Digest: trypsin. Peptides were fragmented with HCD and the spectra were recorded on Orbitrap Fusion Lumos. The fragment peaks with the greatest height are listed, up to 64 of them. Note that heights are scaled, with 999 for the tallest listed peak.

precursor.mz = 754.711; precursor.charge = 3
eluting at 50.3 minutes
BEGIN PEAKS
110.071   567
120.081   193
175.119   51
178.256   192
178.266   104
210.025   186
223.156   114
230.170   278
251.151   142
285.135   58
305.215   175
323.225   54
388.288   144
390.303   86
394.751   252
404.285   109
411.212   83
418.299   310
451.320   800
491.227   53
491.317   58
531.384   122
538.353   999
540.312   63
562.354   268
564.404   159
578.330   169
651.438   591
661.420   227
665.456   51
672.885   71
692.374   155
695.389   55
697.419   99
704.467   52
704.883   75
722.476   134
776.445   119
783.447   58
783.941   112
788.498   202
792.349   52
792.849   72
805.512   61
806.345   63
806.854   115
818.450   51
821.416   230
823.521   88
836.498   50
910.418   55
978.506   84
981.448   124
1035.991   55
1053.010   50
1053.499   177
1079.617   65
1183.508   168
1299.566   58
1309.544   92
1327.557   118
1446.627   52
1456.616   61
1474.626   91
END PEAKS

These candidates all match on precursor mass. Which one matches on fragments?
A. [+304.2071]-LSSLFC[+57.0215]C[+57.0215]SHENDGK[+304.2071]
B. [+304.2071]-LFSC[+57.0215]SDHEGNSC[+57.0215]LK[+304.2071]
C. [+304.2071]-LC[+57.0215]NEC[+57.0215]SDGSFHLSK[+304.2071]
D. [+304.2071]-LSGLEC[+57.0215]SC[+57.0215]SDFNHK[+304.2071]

Answer C: [+304.2071]-LC[+57.0215]NEC[+57.0215]SDGSFHLSK[+304.2071].

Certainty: firm
Peak identities: y1 at 451.32; y2 at 538.35; y3 at 651.44; y4 at 788.50; y4 2+ at 394.75; y7 at 1079.62; y7 2+ at 540.31; b1 at 418.30; b2 at 578.33; b3 at 692.37; b4 at 821.42; b5 at 981.45; b7 at 1183.51; b9 at 1327.56; b10 at 1474.63; b11 2+ at 806.35; b9-H2O at 1309.54; b10-H2O at 1456.62; a1 at 390.30; a9 at 1299.57; a10 at 1446.63; internal HL-CO at 223.16; internal HL at 251.15; internal FH at 285.14; Imm-H at 110.07; Imm-F at 120.08; cleaved tag at 305.22; b11 2+ 13C at 806.85